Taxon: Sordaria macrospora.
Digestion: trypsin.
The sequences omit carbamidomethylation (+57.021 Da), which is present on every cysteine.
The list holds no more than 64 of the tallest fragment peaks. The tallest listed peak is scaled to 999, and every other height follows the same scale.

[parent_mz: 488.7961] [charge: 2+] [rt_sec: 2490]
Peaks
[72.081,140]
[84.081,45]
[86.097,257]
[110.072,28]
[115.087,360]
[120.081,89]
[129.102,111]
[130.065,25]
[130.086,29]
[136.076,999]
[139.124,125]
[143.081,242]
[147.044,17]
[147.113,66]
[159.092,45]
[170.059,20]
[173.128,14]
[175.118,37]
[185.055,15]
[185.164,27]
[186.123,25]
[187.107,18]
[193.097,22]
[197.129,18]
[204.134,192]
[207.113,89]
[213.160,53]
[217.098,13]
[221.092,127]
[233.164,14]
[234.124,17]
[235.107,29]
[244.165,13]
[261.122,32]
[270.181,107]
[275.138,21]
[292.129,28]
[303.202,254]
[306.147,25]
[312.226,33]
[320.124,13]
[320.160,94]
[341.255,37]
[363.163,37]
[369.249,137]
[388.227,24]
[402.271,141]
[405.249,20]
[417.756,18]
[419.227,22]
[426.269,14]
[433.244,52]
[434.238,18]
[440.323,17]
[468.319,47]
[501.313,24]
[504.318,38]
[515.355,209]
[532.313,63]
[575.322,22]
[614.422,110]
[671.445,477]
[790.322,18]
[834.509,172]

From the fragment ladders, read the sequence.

The neutral mass of the precursor (m/z 488.7961, 2+) is 975.578 Da.

The y ladder begins at 19.018 (water plus a proton) and is read from the C-terminus:
y1 147.113: +128.095 = K
y2 204.134: +57.021 = G
y3 303.202: +99.068 = V
y4 402.271: +99.069 = V
y5 515.355: +113.084 = L/I
y6 614.422: +99.067 = V
y7 671.445: +57.023 = G
y8 834.509: +163.064 = Y
Final y -> MH+: 142.08 = tentatively A + A

b series, read from the N-terminus, starting from a proton (1.007):
b2 143.081: +142.074 = tentatively A + A
b3 306.147: +163.066 = Y
b4 363.163: +57.016 = G
b6 575.322: +212.159 = possibly L/I + V

Putting the steps together: {142.074}YGVLVVGK. This is not a full sequence. Any L could be I.

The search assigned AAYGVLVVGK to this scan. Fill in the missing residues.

AA accounts for the 142.074 gap (calc. 142.074).
Peptide mass: 975.575 Da (calculated).

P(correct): 0.99
Peak assignments:
147.11,y1
204.13,y2
303.20,y3
402.27,y4
515.36,y5
614.42,y6
671.45,y7
834.51,y8
417.76,y8++
143.08,b2
306.15,b3
363.16,b4
575.32,b6
129.10,y1-H2O
130.09,y1-NH3
186.12,y2-H2O
187.11,y2-NH3
115.09,a2
185.16,int. VL-CO
193.10,int. YG-CO
207.11,int. AY-CO
213.16,int. VL
221.09,int. YG
235.11,int. AY
270.18,int. GVL
292.13,int. AYG
312.23,int. VLV
320.16,int. YGV
369.25,int. GVLV
433.24,int. YGVL
72.08,imm. V
84.08,imm. K-NH3
86.10,imm. L/I
136.08,imm. Y